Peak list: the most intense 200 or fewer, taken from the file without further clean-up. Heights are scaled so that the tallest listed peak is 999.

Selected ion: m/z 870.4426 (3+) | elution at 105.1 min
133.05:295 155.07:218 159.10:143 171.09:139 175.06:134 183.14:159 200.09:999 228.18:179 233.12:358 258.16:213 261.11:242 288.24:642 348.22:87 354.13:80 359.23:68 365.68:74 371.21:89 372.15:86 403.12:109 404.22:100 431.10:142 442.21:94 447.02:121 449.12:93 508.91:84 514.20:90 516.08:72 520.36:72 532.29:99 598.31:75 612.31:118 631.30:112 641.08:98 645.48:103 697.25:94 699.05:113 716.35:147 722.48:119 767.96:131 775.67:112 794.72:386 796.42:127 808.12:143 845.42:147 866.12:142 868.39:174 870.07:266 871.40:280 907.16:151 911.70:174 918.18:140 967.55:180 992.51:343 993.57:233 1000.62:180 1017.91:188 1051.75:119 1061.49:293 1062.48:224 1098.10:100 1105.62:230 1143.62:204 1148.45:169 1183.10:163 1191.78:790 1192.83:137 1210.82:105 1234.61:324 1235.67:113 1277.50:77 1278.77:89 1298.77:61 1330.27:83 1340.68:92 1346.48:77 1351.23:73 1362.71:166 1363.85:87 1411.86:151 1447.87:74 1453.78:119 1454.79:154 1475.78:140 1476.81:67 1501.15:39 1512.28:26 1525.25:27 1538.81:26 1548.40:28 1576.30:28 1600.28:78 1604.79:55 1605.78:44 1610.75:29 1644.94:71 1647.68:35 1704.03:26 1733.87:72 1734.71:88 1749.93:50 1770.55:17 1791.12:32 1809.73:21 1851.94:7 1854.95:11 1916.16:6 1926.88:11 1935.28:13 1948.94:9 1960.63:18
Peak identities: 175.06 y1+, 288.24 y2+, 403.12 y3+, 716.35 y6+, 845.42 y7+, 992.51 y8+, 1105.62 y9+, 1234.61 y10+, 1362.71 y11+, 1475.78 y12+, 1604.79 y13+, 1733.87 y14+, 967.55 y16++, 645.48 y16+++, 1017.91 y17++, 1061.49 y18++, 1191.78 y20++, 794.72 y20+++, 228.18 b2+, 200.09 a2+, 993.57 y8+ iso1, 1235.67 y10+ iso1, 1363.85 y11+ iso1, 1476.81 y12+ iso1, 1605.78 y13+ iso1, 1734.71 y14+ iso1
Candidates, best first: {"NIPYSTTVEELQEIFENAKDIR": 0.99}
Mods: none; Molecular formula: C115H181N29O40; Monoisotopic mass: 2608.3021 Da; Error: +1.5 ppm; Backbone bonds with an ion: 16 of 21; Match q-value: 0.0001

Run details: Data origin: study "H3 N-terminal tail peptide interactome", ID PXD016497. Species: Xenopus laevis. Sample details: material: egg extract; extract: biotinylated H3.3 N-terminal tail peptide pull-down, streptavidin beads. Enzymatic digestion was performed using trypsin. Acquisition: HCD on Orbitrap Fusion. Fragment masses are of low resolution, good to about 0.5 m/z.